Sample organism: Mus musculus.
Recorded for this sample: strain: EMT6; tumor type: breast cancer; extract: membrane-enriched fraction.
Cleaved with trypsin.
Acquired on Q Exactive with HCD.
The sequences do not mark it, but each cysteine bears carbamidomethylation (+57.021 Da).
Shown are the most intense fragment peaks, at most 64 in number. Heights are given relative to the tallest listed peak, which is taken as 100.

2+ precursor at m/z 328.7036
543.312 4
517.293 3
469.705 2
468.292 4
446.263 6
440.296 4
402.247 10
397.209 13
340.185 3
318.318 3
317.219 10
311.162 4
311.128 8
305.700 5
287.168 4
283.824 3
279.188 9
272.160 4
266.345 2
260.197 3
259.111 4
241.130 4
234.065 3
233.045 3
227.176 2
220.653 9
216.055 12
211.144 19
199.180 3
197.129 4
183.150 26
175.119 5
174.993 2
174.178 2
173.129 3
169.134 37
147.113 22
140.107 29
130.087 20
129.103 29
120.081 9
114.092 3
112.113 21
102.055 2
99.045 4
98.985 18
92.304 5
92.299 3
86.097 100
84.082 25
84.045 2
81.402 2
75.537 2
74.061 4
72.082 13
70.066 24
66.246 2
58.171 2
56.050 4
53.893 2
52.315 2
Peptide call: LPGLSAV
Confidence: 0.70
Runners-up: n/a
Measured neutral mass: 655.393 Da
Fragment ions:
imm P 70.066
imm V 72.082
imm L/I 86.097
a2 183.150
b2 211.144
int. LSA 272.160
y5 446.263
y6 543.312